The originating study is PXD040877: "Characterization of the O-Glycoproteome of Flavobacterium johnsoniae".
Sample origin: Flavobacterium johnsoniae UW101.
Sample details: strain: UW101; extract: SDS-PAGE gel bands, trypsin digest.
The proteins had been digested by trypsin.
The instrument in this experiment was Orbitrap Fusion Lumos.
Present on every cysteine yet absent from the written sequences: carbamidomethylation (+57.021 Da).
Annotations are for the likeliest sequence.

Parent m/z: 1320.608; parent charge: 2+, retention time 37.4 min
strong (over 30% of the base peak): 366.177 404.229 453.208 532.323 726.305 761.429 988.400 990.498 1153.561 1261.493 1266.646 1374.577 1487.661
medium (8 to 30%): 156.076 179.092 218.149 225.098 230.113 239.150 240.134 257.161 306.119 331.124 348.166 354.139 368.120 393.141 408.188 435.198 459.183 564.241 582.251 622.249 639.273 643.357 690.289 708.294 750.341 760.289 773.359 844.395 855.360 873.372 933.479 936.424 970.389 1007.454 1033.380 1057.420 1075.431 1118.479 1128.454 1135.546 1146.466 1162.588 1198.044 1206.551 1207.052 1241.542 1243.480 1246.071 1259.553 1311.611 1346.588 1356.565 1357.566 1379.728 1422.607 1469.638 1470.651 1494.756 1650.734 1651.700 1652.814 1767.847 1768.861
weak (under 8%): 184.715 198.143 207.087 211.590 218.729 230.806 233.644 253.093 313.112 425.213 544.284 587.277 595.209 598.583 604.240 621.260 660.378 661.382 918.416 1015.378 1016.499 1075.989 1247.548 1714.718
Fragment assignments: 218.15 y2 +AK, 404.23 y3 +W, 532.32 y4 +K, 660.38 y5 +Q, 761.43 y6 +T, 933.48 y8 +GD, 990.50 y9 +G, 1153.56 y10 +Y, 1266.65 y11 +I, 1379.73 y12 +L, 1494.76 y13 +D, 1652.81 y15 +SA, 1767.85 y16 +D, 1206.55 y22^2, 366.18 b3 +LDH, 453.21 b4 +S, 582.25 b5 +E, 639.27 b6 +G, 726.31 b7 +S, 873.37 b8 +F, 988.40 b9 +D, 1075.43 b10 +S, 1146.47 b11 +A, 1261.49 b12 +D, 1374.58 b13 +L, 1487.66 b14 +I, 1650.73 b15 +Y, 1247.55 b23^2, 643.36 y5-NH3, 1135.55 y10-H2O, 1198.04 y22-NH3^2, 348.17 b3-H2O, 435.20 b4-H2O, 564.24 b5-H2O, 621.26 b6-H2O, 708.29 b7-H2O, 855.36 b8-H2O, 970.39 b9-H2O, 1057.42 b10-H2O, 1128.45 b11-H2O, 1243.48 b12-H2O, 622.25 b12-H2O^2, 1356.57 b13-H2O, 1469.64 b14-H2O, 425.21 a4, 1118.48 a11, 1346.59 a13, 1311.61 precursor-H2O^2, 207.09 int. HS-H2O, 225.10 int. HS, 230.11 int. TQ, 253.09 int. DH, 257.16 int. QK, 331.12 int. GGDT, 354.14 int. HSE, 393.14 int. YGGD, 544.28 int. TQKW, 1207.05 y22^2 M+1, 1357.57 b13-H2O M+1, 1470.65 b14-H2O M+1, 1768.86 y16 M+1
Peptide call: LDHSEGSFDSADLIYGGDTQKWAK
Certainty: 0.99
Mods: none; Monoisotopic mass: 2639.2140 Da; Share of listed intensity explained: 79%; Cleavages seen: 21 of 23; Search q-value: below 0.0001; Source protein: RagB/SusD domain protein (Fjoh_0404, A5FMX2)